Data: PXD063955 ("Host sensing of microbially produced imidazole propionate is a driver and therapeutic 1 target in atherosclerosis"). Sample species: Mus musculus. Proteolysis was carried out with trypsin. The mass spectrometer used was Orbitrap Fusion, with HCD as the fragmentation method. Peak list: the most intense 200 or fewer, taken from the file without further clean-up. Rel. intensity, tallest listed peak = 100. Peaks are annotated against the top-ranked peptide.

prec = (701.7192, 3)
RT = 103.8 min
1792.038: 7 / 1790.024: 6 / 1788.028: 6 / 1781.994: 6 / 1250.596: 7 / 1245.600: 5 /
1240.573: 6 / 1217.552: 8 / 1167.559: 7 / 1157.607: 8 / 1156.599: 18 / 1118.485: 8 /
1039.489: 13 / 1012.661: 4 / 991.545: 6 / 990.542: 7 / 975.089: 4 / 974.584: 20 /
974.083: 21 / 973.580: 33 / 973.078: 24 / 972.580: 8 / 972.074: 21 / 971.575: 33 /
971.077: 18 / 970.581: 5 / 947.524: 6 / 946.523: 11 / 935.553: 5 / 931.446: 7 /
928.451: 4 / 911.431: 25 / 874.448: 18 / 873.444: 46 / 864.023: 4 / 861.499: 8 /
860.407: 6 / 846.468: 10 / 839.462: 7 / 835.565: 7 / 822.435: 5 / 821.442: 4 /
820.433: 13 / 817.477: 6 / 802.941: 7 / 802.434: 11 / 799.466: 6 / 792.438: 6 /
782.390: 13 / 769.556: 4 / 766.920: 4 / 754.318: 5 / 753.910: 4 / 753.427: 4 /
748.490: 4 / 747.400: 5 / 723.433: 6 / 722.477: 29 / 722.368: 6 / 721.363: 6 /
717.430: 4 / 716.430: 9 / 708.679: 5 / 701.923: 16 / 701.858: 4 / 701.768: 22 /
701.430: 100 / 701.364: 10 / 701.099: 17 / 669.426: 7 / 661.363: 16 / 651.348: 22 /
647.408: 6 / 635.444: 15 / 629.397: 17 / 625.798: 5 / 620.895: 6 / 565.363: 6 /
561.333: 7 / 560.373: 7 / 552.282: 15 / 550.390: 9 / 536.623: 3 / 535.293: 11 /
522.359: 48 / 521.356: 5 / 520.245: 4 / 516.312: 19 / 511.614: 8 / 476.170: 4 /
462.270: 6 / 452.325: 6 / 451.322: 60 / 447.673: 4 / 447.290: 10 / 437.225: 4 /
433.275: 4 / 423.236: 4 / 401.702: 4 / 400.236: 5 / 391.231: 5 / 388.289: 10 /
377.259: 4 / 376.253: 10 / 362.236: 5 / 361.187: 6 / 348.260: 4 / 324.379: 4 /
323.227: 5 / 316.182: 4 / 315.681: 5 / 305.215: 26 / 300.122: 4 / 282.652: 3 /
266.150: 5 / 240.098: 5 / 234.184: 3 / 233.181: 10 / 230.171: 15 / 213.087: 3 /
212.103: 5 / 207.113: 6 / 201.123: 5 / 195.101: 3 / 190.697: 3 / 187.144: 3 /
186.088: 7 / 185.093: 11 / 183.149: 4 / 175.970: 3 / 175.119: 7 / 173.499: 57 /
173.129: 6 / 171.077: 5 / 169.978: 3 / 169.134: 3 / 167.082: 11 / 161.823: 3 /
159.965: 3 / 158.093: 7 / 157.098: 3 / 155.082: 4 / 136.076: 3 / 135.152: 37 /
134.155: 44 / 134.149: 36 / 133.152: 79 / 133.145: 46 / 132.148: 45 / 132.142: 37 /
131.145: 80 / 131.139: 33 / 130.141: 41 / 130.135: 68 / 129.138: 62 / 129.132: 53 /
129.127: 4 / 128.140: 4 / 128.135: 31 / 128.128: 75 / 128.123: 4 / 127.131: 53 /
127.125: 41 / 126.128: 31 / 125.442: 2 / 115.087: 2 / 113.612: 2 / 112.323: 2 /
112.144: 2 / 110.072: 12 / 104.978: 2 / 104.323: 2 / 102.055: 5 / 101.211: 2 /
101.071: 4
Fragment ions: y1 = 451.322, y2 = 522.359, y3 = 635.444, y4 = 722.477, y5 = 835.565, b4 = 423.236, b5 = 552.282, b6 = 651.348, b7 = 782.390, b8 = 911.431, b9 = 1039.489, b9++ = 520.245, b10 = 1167.559, b2-H2O = 155.082, b11-H2O = 1250.596, b11-H2O++ = 625.798, immonium Q = 101.071, immonium E = 102.055, immonium H = 110.072, cleaved tag = 305.215, tag reporter = 126.128, tag reporter = 127.125, tag reporter = 127.131, tag reporter = 128.123, tag reporter = 128.128, tag reporter = 128.135, tag reporter = 128.140, tag reporter = 129.127, tag reporter = 129.132, tag reporter = 129.138, tag reporter = 130.135, tag reporter = 130.141, tag reporter = 131.139, tag reporter = 131.145, tag reporter = 132.142, tag reporter = 132.148, tag reporter = 133.145, tag reporter = 133.152, tag reporter = 134.149, tag reporter = 134.155, tag reporter = 135.152, y1 isotope = 452.325
Suggested sequence: TAIHEVMEQQTISIAK[+304.2071]
Conf.: 99%
PTMs: a TMTpro tag on K16
Calculated monoisotopic mass: 2102.1366 Da
Mass error: -0.4 ppm
Matched intensity: 51%
Cleavages seen: 12 of 15
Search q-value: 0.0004
Species: Mus musculus
Measured neutral mass: 2102.136 Da
Order not shown by the fragments: T1-H4